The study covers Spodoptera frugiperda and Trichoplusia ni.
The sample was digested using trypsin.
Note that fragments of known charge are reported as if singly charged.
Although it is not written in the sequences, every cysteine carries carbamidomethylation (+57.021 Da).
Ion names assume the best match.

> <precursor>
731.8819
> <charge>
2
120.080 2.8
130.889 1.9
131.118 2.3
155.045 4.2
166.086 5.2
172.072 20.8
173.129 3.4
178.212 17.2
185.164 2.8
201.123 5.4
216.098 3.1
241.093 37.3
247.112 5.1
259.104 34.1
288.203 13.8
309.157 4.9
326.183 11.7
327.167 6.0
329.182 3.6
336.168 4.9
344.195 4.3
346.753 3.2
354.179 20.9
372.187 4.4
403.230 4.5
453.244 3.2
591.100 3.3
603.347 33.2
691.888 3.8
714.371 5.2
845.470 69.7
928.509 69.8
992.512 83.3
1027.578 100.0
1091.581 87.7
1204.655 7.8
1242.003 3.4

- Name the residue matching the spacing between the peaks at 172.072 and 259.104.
  Peak-to-peak difference 87.032; matches serine (S), residue mass 87.032.

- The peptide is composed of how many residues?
  A total of 13 residues.

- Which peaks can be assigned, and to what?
  b2-NH3 155.045; b2 172.072; int SI-CO 173.129; int SI 201.123; b3-H2O 241.093; int VM[Oxidation] 247.112; b3 259.104; y2 288.203; a4 344.195; b4-H2O 354.179; b4 372.187; y3 403.230; b5-H2O 453.244; y5 603.347; y6-H2O 714.371; y7 845.470; y8-CH4SO 928.509; y8 992.512; y9-CH4SO 1027.578; y9 1091.581; y10 1204.655

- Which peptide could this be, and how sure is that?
  GNSIVM[Oxidation]LESLDRI (very strong)

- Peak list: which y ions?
  y2, y3, y5, y7, y8, y9 and y10.